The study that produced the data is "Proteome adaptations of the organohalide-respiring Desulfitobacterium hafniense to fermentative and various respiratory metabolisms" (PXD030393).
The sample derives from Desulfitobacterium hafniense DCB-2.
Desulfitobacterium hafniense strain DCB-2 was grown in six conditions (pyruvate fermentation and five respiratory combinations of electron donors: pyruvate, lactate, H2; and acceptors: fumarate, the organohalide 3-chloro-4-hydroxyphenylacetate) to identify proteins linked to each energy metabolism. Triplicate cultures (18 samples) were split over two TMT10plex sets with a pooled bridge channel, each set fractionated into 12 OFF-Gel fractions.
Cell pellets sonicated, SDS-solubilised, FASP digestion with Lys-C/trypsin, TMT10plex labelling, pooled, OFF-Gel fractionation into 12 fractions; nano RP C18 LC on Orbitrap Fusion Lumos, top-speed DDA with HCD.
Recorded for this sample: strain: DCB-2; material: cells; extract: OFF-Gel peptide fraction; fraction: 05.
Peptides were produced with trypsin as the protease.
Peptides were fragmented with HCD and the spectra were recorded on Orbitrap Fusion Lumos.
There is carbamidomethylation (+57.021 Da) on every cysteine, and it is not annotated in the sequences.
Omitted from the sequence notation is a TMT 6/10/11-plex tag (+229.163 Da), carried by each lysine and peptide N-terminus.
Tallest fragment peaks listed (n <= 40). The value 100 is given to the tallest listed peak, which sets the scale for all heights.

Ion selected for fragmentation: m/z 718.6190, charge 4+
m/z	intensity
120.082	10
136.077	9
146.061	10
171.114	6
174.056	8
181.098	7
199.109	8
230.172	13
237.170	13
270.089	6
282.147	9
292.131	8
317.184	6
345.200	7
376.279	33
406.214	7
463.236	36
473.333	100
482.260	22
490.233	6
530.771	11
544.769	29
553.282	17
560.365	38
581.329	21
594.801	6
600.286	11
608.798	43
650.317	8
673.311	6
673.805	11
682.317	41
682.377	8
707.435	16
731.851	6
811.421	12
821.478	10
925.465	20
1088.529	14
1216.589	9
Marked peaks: y1 376.279, y2 473.333, y2²⁺ 237.170, y3 560.365, y4 707.435, y5 821.478, b1 345.200, b2 482.260, b3 581.329, b4 682.377, b5 811.421, b5²⁺ 406.214, b6 925.465, b6²⁺ 463.236, b7 1088.529, b7²⁺ 544.769, b8 1216.589, b8²⁺ 608.798, b9²⁺ 682.317, b10²⁺ 731.851, b8-NH3²⁺ 600.286, b9-H2O²⁺ 673.311, b9-NH3²⁺ 673.805, internal-PT-CO 171.114, internal-PT-H2O 181.098, internal-PT 199.109, internal-YQ 292.131, internal-PTTW[Trp->Kynurenin] 490.233, imm F 120.082, imm Y 136.077, tag ion 230.172
Call: DHVTENYQM[Oxidation]VVPTTW[Trp->Kynurenin]NFSPK
Confidence: 0.85
Modifications: oxidation on M9 and oxidation to kynurenine on W15
Theoretical neutral mass: 2870.4315 Da
Precursor error: +5.4 ppm
Cleavages seen: 15 of 19
Protein: Hydrogen:quinone oxidoreductase (Dhaf_2742, B8FWF6)
Position in protein: 441-460
Organism: Desulfitobacterium hafniense
Measured neutral mass: 2870.447 Da
Residues whose order the peaks leave open: V11-W15